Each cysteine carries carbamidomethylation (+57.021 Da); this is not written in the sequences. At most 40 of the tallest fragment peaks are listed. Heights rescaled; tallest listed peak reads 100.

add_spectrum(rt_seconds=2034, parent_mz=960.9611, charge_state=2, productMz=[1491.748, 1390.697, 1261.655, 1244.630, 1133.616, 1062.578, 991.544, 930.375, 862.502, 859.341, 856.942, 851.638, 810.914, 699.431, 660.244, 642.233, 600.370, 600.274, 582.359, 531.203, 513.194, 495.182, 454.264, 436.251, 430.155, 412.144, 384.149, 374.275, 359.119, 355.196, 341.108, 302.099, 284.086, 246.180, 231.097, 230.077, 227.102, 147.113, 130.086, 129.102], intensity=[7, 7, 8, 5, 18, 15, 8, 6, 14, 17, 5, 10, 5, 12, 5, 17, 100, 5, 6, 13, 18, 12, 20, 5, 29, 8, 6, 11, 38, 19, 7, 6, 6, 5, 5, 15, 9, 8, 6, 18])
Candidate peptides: {"[Acetyl]-SGDGATEQAAEYVPEKVK": 0.99}
Modifications: acetylation on the N-terminus
Chemical formula: C82H129N21O32
Theoretical neutral mass: 1919.9113 Da
Precursor error: -1.9 ppm
Backbone bonds with an ion: 14 of 17
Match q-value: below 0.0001
Species: Homo sapiens
Neutral mass: 1919.908 Da
Stretches of unproven order: S1-D3, P14-E15
Fragment matches: y1-H2O+ (129.102) | y1-NH3+ (130.086) | y1+ (147.113) | PE internal (227.102) | GDG internal (230.077) | TE internal (231.097) | y2+ (246.180) | b3-H2O+ (284.086) | b3+ (302.099) | b4-H2O+ (341.108) | PEK internal (355.196) | b4+ (359.119) | y3+ (374.275) | b5-H2O+ (412.144) | b5+ (430.155) | VPEK internal (454.264) | b6-H2O+ (513.194) | b6+ (531.203) | y5-H2O+ (582.359) | y5+ (600.370) | b7-H2O+ (642.233) | b7+ (660.244) | y6+ (699.431) | b9+ (859.341) | y7+ (862.502) | b10+ (930.375) | y8+ (991.544) | y9+ (1062.578) | y10+ (1133.616) | y13+ (1491.748)

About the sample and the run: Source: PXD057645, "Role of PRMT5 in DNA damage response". Material from Homo sapiens was analysed. Protease used: trypsin. Mass spectrometer Orbitrap Exploris 240, fragmentation HCD.